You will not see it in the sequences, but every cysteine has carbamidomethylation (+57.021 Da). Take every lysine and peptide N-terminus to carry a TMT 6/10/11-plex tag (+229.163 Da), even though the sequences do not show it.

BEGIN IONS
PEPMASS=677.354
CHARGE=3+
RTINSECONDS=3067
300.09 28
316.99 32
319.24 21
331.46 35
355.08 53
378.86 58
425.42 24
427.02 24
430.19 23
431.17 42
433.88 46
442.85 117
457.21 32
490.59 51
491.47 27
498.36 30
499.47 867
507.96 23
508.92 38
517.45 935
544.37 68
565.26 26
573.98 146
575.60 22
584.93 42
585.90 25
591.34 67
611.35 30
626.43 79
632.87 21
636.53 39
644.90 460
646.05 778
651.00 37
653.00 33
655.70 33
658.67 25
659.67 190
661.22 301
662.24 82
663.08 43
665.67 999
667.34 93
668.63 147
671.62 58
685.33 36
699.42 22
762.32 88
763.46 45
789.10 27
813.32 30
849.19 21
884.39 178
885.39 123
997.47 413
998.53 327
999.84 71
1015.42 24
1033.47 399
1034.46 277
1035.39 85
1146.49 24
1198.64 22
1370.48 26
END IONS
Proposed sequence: NLQNGQLPSSTPASSGSR, 99%
PTMs: only the fixed ones
Chemical formula: C80[13C]4H141N26[15N]O31
Calculated mass: 2029.0391 Da
Share of listed intensity explained: 53%
Protein's organism: Mus musculus
Measured neutral mass: 2029.040 Da
Residues whose order the peaks leave open: N1-L2, Q3-N4, G5-Q6, P8-S9, P12-S15, G16-R18
Peak assignments:
319.24	y3
442.85	b6 2+
457.21	b2
499.47	b7 2+
517.45	y11 2+
573.98	y12 2+
591.34	b9 2+
661.22	y7
662.24	y7 M+1
685.33	b11 2+
699.42	b4
762.32	y8
763.46	y8 M+1
884.39	b6
885.39	b6 M+1
997.47	b7
998.53	b7 M+1
1015.42	y11-H2O
1033.47	y11
1034.46	y11 M+1
1146.49	y12

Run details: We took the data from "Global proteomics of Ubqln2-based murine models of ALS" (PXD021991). Species listed for the study: Homo sapiens and Mus musculus. enzyme=trypsin. Note that fragmentation was by CID. MS2 resolution: low (0.5 m/z tolerance).